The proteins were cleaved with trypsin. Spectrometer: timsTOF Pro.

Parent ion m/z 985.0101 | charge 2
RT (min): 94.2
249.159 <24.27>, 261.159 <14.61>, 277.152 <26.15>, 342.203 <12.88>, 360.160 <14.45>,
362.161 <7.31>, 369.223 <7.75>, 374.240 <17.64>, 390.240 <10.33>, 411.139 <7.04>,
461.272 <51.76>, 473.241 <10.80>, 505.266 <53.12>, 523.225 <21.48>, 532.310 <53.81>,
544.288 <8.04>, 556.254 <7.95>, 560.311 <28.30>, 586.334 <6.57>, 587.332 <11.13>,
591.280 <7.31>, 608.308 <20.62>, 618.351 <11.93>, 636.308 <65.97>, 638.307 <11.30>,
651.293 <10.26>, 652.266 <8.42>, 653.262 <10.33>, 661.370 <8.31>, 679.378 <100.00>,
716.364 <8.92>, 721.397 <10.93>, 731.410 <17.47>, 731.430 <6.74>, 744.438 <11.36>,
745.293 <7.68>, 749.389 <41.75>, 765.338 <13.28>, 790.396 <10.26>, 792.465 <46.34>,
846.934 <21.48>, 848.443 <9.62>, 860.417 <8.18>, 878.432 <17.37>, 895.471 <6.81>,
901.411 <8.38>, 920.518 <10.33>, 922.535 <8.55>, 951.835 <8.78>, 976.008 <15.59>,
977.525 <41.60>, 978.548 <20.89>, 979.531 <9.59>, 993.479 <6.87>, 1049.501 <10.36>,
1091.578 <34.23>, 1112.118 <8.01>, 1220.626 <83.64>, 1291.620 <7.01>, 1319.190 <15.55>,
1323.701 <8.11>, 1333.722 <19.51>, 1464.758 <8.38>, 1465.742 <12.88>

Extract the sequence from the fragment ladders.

Given a precursor m/z of 985.0101 and a charge of 2+, the neutral mass equals 1968.006 Da.

y ions, from the C-terminus, starting at water plus a proton (19.018):
y2 261.159: +242.141 = perhaps E + L/I, or K + N (order unknown)
y3 374.240: +113.081 = L/I
y4 461.272: +87.032 = S
y5 532.310: +71.038 = A
y6 679.378: +147.068 = F
y7 792.465: +113.087 = L/I
y8 920.518: +128.053 = Q
y10 1091.578: +171.060 = perhaps G + N (order unknown)
y11 1220.626: +129.048 = E
y12 1333.722: +113.096 = L/I
y13 1464.758: +131.036 = M
Taking the last y ion from MH+ leaves 504.25 = a gap of unknown composition

Starting from a proton (1.007), the b series reads from the N-terminus:
b2 277.152: +276.145 = perhaps L/I + Y (order unknown)
b3 390.240: +113.088 = L/I
b4 505.266: +115.026 = D
b5 636.308: +131.042 = M
b6 749.389: +113.081 = L/I
b7 878.432: +129.043 = E
b9 1049.501: +171.069 = perhaps G + N (order unknown)

The steps fix [gap 276.145]LDMLE[gap 171.069]QLFASL[gap 242.141], where a mass stands for residues that they leave open. Leu and Ile weigh the same, so both are written L.

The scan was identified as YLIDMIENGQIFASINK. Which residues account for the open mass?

276.145 Da is YL, whose residues add up to 276.147.
171.069 Da is NG, whose residues add up to 171.064.
242.141 Da is NK, whose residues add up to 242.138.
Peptide mass: 1968.003 Da (calculated).

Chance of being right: 99%
Marked peaks:
ion	m/z
a2	249.159
y2	261.159
b2	277.152
internal-LID	342.203
internal-IDM	360.160
y3	374.240
b3	390.240
y4	461.272
internal-LIDM	473.241
b4	505.266
y5	532.310
a5	608.308
b5	636.308
y6-H2O	661.370
y6	679.378
a6	721.397
b6	749.389
y14^2+	790.396
y7	792.465
y15^2+	846.934
b7-H2O	860.417
b7	878.432
y8	920.518
prec-H2O^2+	976.008
b9	1049.501
y10	1091.578
y11	1220.626
y12	1333.722
y13	1464.758